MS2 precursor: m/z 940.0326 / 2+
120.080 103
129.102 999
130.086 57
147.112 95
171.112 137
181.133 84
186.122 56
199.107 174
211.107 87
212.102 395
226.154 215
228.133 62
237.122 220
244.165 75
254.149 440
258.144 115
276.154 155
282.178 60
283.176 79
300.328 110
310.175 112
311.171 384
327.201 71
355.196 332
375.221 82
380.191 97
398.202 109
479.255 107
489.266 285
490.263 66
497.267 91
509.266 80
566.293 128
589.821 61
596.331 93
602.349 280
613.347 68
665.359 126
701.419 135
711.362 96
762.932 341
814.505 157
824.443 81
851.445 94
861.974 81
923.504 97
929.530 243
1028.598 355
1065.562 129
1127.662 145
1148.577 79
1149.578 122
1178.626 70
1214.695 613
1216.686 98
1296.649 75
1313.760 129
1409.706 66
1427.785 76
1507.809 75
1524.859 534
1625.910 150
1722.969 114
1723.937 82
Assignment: (cam)-VPTPNVSVVDLVINVEK
Match confidence: more likely than not
Precursor neutral mass: 1878.051 Da
Peak annotations:
- 129.102: a1+
- 1214.695: y11+
- 1524.859: y14+
- 254.149: b2+
- 212.102: int PN
- 311.171: int PNV
- 1028.598: y9+
- 762.932: y14++
- 355.196: b3+
- 489.266: y4+
- 602.349: y5+
- 929.530: y8+
- 226.154: a2+
- 199.107: int PT
- 814.505: y7+
- 276.154: y2+
- 1625.910: y15+
- 1127.662: y10+
- 171.112: int PT-CO
- 701.419: y6+
- 1313.760: y12+
- 1065.562: b10+
- 566.293: b5+
- 665.359: b6+
- 258.144: y2-H2O+
- 1722.969: y16+
- 398.202: int PNVS
- 147.112: y1+
- 497.267: int PNVSV
- 375.221: y3+
- 861.974: y16++
- 509.266: int PTPNV
- 1427.785: y13+
- 1507.809: y14-NH3+
- 327.201: a3+
- 1178.626: b11+
- 228.133: int IN
- 130.086: y1-NH3+

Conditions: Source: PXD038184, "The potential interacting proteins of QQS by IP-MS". The sample was sourced from Arabidopsis thaliana. Conditions of this sample: material: anthers; time: flower stage 12-15; extract: immunoprecipitate. The proteins had been digested by trypsin. The peptide ions were fragmented by HCD; the mass spectrometer was LTQ.